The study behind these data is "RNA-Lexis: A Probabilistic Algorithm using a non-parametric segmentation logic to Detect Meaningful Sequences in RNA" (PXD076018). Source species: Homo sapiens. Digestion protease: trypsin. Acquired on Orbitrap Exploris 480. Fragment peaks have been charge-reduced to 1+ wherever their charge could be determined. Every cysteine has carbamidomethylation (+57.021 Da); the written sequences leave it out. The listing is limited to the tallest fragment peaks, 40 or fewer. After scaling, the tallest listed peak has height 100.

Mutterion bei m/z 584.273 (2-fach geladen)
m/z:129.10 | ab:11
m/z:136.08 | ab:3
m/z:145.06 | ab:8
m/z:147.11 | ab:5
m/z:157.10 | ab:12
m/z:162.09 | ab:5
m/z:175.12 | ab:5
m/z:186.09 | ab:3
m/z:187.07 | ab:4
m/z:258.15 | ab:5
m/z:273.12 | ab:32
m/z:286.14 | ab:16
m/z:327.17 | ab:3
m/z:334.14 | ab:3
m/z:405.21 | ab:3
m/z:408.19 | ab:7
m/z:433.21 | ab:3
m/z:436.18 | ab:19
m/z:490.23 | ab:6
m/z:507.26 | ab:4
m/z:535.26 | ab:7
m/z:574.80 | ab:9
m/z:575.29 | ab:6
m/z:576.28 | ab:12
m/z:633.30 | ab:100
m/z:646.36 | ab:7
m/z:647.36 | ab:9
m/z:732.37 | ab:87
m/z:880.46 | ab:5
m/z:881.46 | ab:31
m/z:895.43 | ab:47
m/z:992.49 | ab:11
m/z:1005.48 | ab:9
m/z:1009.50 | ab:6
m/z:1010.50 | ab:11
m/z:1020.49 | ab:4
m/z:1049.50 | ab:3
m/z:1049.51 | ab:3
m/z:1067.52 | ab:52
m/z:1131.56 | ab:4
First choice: M(ox)LEKDVCEK, 80%
Ion assignments: 633.30 = b5, 732.37 = b6, 436.18 = y3, 129.10 = y1-18, 535.26 = y4, 147.11 = y1, 258.15 = y2-18, 1020.49 = y8